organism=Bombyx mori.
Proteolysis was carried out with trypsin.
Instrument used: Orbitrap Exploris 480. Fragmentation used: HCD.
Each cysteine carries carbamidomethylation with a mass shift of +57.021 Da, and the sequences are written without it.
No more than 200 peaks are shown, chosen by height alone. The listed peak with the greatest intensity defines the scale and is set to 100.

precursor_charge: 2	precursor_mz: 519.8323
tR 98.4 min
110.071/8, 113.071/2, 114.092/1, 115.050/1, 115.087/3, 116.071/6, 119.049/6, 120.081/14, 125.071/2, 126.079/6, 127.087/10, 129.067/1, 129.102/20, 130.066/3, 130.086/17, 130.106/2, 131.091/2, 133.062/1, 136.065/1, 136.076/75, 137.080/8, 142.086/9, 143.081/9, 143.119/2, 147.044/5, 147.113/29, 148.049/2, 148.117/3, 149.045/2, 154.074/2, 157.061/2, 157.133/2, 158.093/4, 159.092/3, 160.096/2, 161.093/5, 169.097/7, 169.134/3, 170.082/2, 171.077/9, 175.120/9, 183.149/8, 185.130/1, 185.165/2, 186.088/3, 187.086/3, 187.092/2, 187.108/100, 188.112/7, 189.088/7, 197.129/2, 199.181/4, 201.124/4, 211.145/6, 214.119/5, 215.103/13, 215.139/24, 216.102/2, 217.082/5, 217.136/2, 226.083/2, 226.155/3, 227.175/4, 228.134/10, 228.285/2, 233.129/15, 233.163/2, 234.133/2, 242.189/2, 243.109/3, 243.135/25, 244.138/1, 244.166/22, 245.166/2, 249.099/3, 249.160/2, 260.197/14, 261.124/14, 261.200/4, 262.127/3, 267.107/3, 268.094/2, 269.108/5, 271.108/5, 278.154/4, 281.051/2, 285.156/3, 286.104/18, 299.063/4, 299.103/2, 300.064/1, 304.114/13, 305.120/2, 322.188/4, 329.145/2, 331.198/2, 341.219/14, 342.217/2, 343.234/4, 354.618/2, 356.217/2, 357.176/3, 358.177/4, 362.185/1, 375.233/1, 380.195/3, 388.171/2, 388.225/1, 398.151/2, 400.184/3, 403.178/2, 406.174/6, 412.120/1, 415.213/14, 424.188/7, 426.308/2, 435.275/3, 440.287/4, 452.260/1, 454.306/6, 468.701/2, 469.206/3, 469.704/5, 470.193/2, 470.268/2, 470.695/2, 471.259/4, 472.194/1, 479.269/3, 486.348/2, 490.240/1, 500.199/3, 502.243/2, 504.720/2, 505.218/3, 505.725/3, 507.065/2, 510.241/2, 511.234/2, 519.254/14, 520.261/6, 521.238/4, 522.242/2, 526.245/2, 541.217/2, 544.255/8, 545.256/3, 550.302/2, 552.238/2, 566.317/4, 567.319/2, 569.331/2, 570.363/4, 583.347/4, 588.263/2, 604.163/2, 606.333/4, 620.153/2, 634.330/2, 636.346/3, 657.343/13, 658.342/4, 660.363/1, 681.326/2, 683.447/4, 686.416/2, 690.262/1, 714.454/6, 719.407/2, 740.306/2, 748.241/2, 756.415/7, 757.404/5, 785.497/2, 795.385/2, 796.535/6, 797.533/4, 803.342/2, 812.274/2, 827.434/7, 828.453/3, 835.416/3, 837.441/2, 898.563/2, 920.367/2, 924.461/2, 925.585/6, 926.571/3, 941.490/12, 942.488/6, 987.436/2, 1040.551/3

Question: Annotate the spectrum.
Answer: y1-H2O+ (129.102), y1-NH3+ (130.086), y1-H2O+ iso1 (130.106), y1-NH3+ iso1 (131.091), y1+ (147.113), y1+ iso1 (148.117), a2+ (215.139), y2-H2O+ (226.155), b2+ (243.135), b2+ iso1 (244.138), y2+ (244.166), y2+ iso1 (245.166), y3+ (343.234), b3+ (356.217), b5-NH3+ (566.317), b5-NH3+ iso1 (567.319), y5+ (570.363), b5+ (583.347), y6+ (683.447), y7+ (796.535), y7+ iso1 (797.533), y8+ (925.585)

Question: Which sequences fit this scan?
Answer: IEILNIVPK, probability 0.99
Probable co-eluting peptide: DVSTDVNAVLEHMK, 3+, precursor 519.92. Ions: b2+ (215.103), y2+ (278.154), y3+ (415.213), y4+ (544.255), y5+ (657.343), y6+ (756.415), y8+ (941.490)